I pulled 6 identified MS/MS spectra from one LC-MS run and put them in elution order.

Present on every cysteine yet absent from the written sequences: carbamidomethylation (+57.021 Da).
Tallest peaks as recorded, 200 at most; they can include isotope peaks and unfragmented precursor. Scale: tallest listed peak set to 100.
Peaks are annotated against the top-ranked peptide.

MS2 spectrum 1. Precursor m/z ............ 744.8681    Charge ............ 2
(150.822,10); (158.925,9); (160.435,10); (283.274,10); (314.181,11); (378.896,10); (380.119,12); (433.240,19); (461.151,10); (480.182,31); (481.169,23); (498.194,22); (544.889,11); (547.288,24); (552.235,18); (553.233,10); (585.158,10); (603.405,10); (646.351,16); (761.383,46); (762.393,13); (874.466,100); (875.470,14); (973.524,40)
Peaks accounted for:
- y4, 433.24
- y5 +N, 547.29
- y6 +V, 646.35
- y7 +D, 761.38
- y8 +I, 874.47
- y9 +V, 973.52
- y3-H2O, 314.18
- b5-H2O, 498.19
- y7 isotope, 762.39
- y8 isotope, 875.47
Likeliest peptide: EGNNTVIDVNTQGK
Certainty: 90%

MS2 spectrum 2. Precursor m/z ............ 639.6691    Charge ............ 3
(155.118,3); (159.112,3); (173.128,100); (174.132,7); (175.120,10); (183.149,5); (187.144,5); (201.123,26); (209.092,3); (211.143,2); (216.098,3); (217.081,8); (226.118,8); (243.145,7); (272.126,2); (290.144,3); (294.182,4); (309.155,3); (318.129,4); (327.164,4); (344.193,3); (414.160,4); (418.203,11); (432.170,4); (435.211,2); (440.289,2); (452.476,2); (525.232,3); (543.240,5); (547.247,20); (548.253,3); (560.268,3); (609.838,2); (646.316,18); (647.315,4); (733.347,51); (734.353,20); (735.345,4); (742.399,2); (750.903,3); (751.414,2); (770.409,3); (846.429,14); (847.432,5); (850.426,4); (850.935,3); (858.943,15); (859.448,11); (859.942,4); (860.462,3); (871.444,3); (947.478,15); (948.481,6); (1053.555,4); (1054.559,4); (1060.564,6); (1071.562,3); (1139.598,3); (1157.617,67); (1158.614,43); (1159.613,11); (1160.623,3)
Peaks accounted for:
- y1 +R, 175.12
- y2 +D, 290.14
- y3 +Q, 418.20
- y4 +E, 547.25
- y5 +V, 646.32
- y6 +S, 733.35
- y7 +I, 846.43
- y8 +T, 947.48
- y9 +I, 1060.56
- y10 +P, 1157.62
- y13 2+ +TNK, 750.90
- y15 2+ +TD, 858.94
- b2 +TV, 201.12
- b10, 1071.56
- y10-H2O, 1139.60
- y13-NH3 2+, 742.40
- y15-NH3 2+, 850.43
- b10-H2O, 1053.56
- a2, 173.13
- int(PI-CO), 183.15
- int(PI), 211.14
- int(TN), 216.10
- int(TD), 217.08
- int(NK), 243.15
- int(TDT), 318.13
- int(TNK), 344.19
- int(TDTN), 432.17
- int(KPIT), 440.29
- a2 isotope, 174.13
- y4 isotope, 548.25
- y5 isotope, 647.32
- y6 isotope, 734.35
- y7 isotope, 847.43
- y15-NH3 2+ isotope, 850.94
- y15 2+ isotope, 859.45
- y8 isotope, 948.48
- b10-H2O isotope, 1054.56
- y10 isotope, 1158.61
- y10 2nd isotope, 1159.61
- y10 3rd isotope, 1160.62
Likeliest peptide: TVTDTNKPITISVEQDR
Certainty: 99%

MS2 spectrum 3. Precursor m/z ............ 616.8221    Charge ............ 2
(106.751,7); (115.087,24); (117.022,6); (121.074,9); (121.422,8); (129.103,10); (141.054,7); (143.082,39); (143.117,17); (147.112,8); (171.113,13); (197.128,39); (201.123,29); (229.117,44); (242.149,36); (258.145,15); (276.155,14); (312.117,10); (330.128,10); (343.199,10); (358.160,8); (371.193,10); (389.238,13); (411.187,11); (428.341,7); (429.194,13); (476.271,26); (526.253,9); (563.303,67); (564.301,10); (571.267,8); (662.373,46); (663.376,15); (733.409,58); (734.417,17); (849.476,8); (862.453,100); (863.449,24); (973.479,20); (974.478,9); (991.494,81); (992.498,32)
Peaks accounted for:
- y1 +K, 147.11
- y2 +E, 276.16
- y3 +I, 389.24
- y4 +S, 476.27
- y5 +S, 563.30
- y6 +V, 662.37
- y7 +A, 733.41
- y8 +E, 862.45
- y9 +E, 991.49
- b2 +AA, 143.08
- b3 +V, 242.15
- b4 +E, 371.19
- b6 +EA, 571.27
- y1-H2O, 129.10
- y2-H2O, 258.15
- y9-H2O, 973.48
- a2, 115.09
- a4, 343.20
- int(AV-CO), 143.12
- int(AV), 171.11
- int(SI), 201.12
- int(VE), 229.12
- int(EEA-H2O), 312.12
- int(EEA), 330.13
- int(VEE), 358.16
- y5 isotope, 564.30
- y6 isotope, 663.38
- y7 isotope, 734.42
- y8 isotope, 863.45
- y9-H2O isotope, 974.48
- y9 isotope, 992.50
Likeliest peptide: AAVEEAVSSIEK
Certainty: 99%

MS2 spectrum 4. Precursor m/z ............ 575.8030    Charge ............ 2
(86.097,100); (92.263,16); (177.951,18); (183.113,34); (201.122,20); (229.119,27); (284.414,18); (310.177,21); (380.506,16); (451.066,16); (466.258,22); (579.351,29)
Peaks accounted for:
- y2 +YK, 310.18
- y4 +GV, 466.26
- y5 +I, 579.35
- b2 +LD, 229.12
- a2, 201.12
- immonium L/I, 86.10
Likeliest peptide: LDEDVIGVYK
Certainty: 90%

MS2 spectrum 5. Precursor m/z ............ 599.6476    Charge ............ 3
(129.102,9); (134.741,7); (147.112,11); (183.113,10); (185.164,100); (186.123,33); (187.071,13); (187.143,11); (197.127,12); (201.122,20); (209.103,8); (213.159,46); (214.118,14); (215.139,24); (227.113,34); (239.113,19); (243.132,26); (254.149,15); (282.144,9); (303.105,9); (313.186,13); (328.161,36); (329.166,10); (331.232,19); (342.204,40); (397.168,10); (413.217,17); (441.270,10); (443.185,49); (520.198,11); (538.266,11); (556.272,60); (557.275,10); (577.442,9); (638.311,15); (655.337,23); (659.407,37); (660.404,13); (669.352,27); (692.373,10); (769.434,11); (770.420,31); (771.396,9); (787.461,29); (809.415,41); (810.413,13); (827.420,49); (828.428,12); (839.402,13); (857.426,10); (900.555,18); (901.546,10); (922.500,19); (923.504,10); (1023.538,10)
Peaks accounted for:
- y2 +HA, 227.11
- y3 +T, 328.16
- y4 +D, 443.19
- y5 +I, 556.27
- y6 +L, 669.35
- y7 +T, 770.42
- y8 +G, 827.42
- b2 +VI, 213.16
- b3 +E, 342.20
- b4 +V, 441.27
- b8, 857.43
- y2-H2O, 209.10
- y5-H2O, 538.27
- y8-H2O, 809.42
- y9-H2O, 922.50
- y10-H2O, 1023.54
- b8-H2O, 839.40
- a2, 185.16
- int(AD), 187.07
- int(TL-CO), 187.14
- int(TL-H2O), 197.13
- int(TL), 215.14
- int(TH), 239.11
- int(IE), 243.13
- y3 isotope, 329.17
- y5 isotope, 557.28
- y8-H2O isotope, 810.41
- y8 isotope, 828.43
- y9-H2O isotope, 923.50
Likeliest peptide: VIEVADETLGTLIDTHA
Certainty: 99%
Another precursor seems to contribute: NVQALEIELQSQLALK [z=3] - y1 147.11, b2 214.12, y3 331.23, b6 655.34, y6 659.41, y7 787.46, y8 900.56

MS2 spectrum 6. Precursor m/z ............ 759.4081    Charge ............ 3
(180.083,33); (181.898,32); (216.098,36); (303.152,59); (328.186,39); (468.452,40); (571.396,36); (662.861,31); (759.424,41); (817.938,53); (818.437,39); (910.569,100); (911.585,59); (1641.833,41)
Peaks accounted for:
- y5, 571.40
- y8 +PEL, 910.57
- y12 2+, 662.86
- y14 2+ +YF, 817.94
- b3 +SAG, 216.10
- int(VDL), 328.19
- y14 2+ isotope, 818.44
Likeliest peptide: SAGVDLVYFGGYHPELGLLLR
Certainty: 90%

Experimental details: Species in the dataset: Pseudomonas aeruginosa and Achromobacter xylosoxidans. Protease used: trypsin. Recorded on Q Exactive HF.